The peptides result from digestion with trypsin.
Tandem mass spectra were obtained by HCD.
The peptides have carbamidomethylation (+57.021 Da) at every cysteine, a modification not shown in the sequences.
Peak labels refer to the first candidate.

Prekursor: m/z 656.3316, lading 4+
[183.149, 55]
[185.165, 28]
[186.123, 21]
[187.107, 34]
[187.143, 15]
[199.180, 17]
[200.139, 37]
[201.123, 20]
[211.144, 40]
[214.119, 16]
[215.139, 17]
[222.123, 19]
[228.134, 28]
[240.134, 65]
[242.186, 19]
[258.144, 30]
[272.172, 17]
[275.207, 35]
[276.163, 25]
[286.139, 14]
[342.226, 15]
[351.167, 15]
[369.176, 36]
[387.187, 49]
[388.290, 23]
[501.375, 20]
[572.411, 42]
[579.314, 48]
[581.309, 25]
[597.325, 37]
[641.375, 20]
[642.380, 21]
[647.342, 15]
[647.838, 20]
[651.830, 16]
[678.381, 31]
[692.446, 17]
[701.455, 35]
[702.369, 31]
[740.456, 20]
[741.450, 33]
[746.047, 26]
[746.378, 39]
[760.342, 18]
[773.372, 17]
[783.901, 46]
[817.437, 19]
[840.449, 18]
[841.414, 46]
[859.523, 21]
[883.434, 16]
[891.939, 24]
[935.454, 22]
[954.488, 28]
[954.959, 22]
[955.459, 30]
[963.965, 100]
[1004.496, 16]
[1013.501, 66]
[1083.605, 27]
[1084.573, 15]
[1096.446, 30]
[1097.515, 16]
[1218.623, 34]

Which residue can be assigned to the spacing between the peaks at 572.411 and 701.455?
Gap: 129.044 | Match: glutamate (E) | Residue mass: 129.043

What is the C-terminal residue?
It is lysine (K).

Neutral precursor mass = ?
Mass (neutral) 2621.297 Da, computed as (m/z − 1.00728) × 4.

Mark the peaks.
y2 = 275.21, y3 = 388.29, y4 = 501.38, y5 = 572.41, y6 = 701.46, y8 = 859.52, y11 = 1218.62, y13++ = 702.37, y14++ = 783.90, y15++ = 841.41, y16++ = 891.94, y17++ = 935.45, y18++ = 963.97, y19++ = 1013.50, y21+++ = 746.05, b2 = 258.14, b3 = 387.19, b5 = 597.33, b8 = 840.45, y6-H2O++ = 342.23, y16-NH3++ = 883.43, y18-H2O++ = 954.96, y18-NH3++ = 955.46, y19-H2O++ = 1004.50, b2-H2O = 240.13, b3-H2O = 369.18, b5-H2O = 579.31, b6-H2O = 678.38, precursor-H2O++++ = 651.83, internal PI-CO = 183.15, internal GK = 186.12, internal PI = 211.14, internal LK = 242.19, y21+++ isotope = 746.38

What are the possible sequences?
EKEPIVGSTDYGKDEDSAEALLKK (prob. 0.99)

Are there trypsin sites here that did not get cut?
3 altogether: after K2, K13 and K23.